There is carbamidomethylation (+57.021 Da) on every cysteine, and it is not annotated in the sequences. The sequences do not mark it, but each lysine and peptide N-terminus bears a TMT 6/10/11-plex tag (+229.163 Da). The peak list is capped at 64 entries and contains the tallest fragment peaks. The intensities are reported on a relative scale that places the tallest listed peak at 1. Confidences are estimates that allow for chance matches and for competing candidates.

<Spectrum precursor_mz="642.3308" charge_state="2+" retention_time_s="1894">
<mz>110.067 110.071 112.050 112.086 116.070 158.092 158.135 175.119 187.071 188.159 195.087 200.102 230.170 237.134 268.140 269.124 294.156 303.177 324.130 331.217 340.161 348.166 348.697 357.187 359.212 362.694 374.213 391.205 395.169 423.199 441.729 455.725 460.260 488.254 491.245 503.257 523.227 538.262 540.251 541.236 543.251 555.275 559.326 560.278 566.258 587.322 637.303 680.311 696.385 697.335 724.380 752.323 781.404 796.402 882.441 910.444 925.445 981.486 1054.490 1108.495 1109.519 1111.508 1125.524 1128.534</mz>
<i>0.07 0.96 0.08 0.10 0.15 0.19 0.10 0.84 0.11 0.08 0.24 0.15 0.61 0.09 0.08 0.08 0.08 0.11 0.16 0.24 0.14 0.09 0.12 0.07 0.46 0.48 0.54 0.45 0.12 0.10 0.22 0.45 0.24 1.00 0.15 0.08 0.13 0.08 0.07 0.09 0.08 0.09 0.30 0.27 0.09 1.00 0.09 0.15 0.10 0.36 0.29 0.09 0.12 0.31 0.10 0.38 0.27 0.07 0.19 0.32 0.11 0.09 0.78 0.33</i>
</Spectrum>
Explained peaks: [(175.12, "y1"), (303.18, "y2"), (374.21, "y3"), (503.26, "y4"), (560.28, "y5"), (697.34, "y6"), (796.40, "y7"), (925.45, "y8"), (359.21, "b1"), (488.25, "b2"), (587.32, "b3"), (724.38, "b4"), (362.69, "b4 2+"), (781.40, "b5"), (391.21, "b5 2+"), (910.44, "b6"), (455.73, "b6 2+"), (981.49, "b7"), (491.25, "b7 2+"), (555.28, "b8 2+"), (158.09, "y1-NH3"), (357.19, "y3-NH3"), (543.25, "y5-NH3"), (680.31, "y6-NH3"), (331.22, "a1"), (460.26, "a2"), (559.33, "a3"), (696.39, "a4"), (187.07, "GE internal"), (195.09, "HG internal"), (200.10, "AQ internal"), (237.13, "VH internal"), (294.16, "VHG internal"), (324.13, "HGE internal"), (395.17, "HGEA internal"), (423.20, "EVHG internal"), (110.07, "immonium H"), (112.09, "immonium R-NH3"), (230.17, "intact tag")]
Proposed peptides:
* EEVHGEAQR | 99%
Modifications: only the fixed ones | Protein match: Proteasome adapter and scaffold protein ECM29 (ECPAS, Q5VYK3) | Location: 528-536 | Stretches of unproven order: none

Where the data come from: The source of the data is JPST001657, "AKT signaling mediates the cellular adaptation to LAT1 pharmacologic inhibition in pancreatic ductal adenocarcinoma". Sample organism: Homo sapiens. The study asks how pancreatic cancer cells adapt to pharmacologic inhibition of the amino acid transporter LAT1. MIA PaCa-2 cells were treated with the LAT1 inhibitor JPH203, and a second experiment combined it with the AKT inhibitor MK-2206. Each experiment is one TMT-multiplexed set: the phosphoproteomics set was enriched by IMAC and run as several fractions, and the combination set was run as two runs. Sample conditions: strain: MIA PaCa-2; material: cells. The digesting enzyme was trypsin. The instrument in this experiment was Q Exactive.